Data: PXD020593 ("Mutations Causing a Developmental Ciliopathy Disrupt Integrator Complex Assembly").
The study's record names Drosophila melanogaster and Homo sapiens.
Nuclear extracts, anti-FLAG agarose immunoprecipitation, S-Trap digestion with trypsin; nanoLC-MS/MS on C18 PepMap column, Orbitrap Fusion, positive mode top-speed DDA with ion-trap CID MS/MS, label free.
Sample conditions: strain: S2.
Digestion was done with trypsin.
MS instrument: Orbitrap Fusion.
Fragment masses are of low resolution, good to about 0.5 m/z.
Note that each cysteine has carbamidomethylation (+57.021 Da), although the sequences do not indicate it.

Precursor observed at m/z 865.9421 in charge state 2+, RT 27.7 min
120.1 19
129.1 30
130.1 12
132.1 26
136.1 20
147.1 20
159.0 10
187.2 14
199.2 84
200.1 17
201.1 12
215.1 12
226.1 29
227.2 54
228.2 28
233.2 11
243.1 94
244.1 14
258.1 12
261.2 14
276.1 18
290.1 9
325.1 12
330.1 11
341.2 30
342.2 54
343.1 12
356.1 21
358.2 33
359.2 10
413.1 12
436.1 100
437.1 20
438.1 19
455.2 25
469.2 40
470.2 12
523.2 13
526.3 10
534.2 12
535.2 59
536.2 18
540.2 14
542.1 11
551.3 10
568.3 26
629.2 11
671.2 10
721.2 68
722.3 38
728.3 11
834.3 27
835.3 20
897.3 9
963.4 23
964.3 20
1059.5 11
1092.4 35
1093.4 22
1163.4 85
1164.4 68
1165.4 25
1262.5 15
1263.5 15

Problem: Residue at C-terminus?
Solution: Lysine [K].

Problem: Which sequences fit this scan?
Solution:
1) LINQVAEEIWVCEK (99%)

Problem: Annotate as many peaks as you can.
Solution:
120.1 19 n/a
129.1 30 y1-H2O
130.1 12 n/a
132.1 26 n/a
136.1 20 n/a
147.1 20 y1
159.0 10 imm W
187.2 14 n/a
199.2 84 a2
200.1 17 n/a
201.1 12 n/a
215.1 12 n/a
226.1 29 n/a
227.2 54 b2
228.2 28 n/a
233.2 11 n/a
243.1 94 n/a
244.1 14 n/a
258.1 12 y2-H2O
261.2 14 n/a
276.1 18 y2
290.1 9 n/a
325.1 12 n/a
330.1 11 n/a
341.2 30 b3
342.2 54 n/a
343.1 12 n/a
356.1 21 n/a
358.2 33 n/a
359.2 10 n/a
413.1 12 n/a
436.1 100 y3
437.1 20 y3 isotope
438.1 19 n/a
455.2 25 n/a
469.2 40 b4
470.2 12 b4 isotope
523.2 13 n/a
526.3 10 n/a
534.2 12 n/a
535.2 59 y4
536.2 18 y4 isotope
540.2 14 a5
542.1 11 n/a
551.3 10 b5-NH3
568.3 26 b5
629.2 11 n/a
671.2 10 n/a
721.2 68 y5
722.3 38 y5 isotope
728.3 11 n/a
834.3 27 y6
835.3 20 n/a
897.3 9 b8
963.4 23 y7
964.3 20 n/a
1059.5 11 n/a
1092.4 35 y8
1093.4 22 y8 isotope
1163.4 85 y9
1164.4 68 y9 isotope
1165.4 25 n/a
1262.5 15 y10
1263.5 15 n/a